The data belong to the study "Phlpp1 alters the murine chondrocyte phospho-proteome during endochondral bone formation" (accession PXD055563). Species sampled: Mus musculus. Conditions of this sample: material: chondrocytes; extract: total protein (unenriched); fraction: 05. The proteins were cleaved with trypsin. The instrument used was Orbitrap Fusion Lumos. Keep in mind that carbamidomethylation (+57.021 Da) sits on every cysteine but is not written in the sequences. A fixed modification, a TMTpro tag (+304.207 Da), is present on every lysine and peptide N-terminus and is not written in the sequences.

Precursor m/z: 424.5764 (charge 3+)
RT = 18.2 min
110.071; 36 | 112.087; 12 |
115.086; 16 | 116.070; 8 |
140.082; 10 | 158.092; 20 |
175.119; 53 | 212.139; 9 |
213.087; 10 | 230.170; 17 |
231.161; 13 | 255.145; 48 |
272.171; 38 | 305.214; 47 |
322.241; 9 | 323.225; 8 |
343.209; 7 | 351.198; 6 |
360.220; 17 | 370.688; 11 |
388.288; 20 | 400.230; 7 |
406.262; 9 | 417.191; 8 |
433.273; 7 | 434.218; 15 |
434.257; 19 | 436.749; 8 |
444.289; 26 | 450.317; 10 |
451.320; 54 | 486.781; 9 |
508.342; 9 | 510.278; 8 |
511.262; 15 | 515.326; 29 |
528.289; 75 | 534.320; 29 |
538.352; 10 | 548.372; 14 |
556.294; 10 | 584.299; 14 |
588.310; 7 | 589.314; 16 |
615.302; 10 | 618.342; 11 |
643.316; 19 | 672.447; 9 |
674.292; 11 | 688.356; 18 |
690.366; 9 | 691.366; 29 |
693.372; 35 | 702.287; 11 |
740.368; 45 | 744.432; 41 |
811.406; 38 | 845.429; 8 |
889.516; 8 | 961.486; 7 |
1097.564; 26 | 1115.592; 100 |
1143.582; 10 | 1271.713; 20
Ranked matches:
#1 RAPDQQPR: confident
PTMs: only the fixed ones; Theoretical neutral mass: 1270.7067 Da; Precursor mass error: +0.5 ppm; Explained intensity: 42%; Backbone bonds with an ion: 7 of 7; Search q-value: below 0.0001; Source protein: rRNA methyltransferase 3, mitochondrial (Mrm3, Q5ND52); Species: Mus musculus; Order not fixed by the main ion series: none
Interpreted peaks:
Imm-R-NH3	112.09
y1-NH3	158.09
y1	175.12
b1^2	231.16
y2-NH3	255.15
y2	272.17
cleaved tag	305.21
y6^2	370.69
y3	400.23
b5^2	436.75
y4-H2O	510.28
y4-NH3	511.26
b2-NH3	515.33
y4	528.29
y5	643.32
y6	740.37
b4	744.43
y7	811.41
p	1271.71